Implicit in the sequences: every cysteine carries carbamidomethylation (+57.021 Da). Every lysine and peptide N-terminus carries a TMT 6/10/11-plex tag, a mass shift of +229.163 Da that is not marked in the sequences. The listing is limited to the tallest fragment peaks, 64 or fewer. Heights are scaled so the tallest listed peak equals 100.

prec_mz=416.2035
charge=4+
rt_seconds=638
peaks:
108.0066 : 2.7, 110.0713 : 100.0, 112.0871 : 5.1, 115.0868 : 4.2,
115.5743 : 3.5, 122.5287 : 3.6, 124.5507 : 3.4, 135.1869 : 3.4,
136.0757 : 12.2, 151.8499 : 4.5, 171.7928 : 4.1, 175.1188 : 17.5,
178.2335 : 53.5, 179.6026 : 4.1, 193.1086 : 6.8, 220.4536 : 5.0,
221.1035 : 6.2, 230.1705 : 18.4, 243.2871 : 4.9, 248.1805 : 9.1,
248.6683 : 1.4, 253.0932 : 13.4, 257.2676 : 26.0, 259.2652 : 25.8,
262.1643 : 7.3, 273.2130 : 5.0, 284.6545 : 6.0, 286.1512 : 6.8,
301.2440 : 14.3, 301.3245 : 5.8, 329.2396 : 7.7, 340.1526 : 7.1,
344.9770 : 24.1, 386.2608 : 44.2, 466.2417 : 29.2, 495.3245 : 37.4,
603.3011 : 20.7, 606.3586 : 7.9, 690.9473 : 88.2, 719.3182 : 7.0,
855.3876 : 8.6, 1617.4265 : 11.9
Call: VGHM(ox)HHDHYQR
Probability correct: 0.99
Mods: oxidation on M4 | Elemental formula: C68[13C]4H105N24[15N]O19S | Calculated mass: 1660.7844 Da | Explained intensity: 52% | Backbone bonds with an ion: 7 of 10 | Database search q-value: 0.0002 | Protein match: Uncharacterized protein YuzM (yuzM, C0H3R1) | Position in protein: 55-65 | Species: Bacillus subtilis
Annotated peaks: y_1 at 175.1188; y_3 at 466.2417; y_4 at 603.3011; y_6 at 855.3876; b_1 at 329.2396; b_2 at 386.2608; b_3++ at 262.1643; y_2-NH3 at 286.1512; b_4-CH4SO at 606.3586; a_1 at 301.2440; a_3 at 495.3245; int HD at 253.0932; Imm-H at 110.0713; Imm-R-NH3 at 112.0871; Imm-Y at 136.0757; whole tag at 230.1705

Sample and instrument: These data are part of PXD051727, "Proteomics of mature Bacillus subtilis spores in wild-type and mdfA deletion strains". The sample derives from Bacillus subtilis PY79. Cleaved with trypsin. Instrument used: Orbitrap Fusion.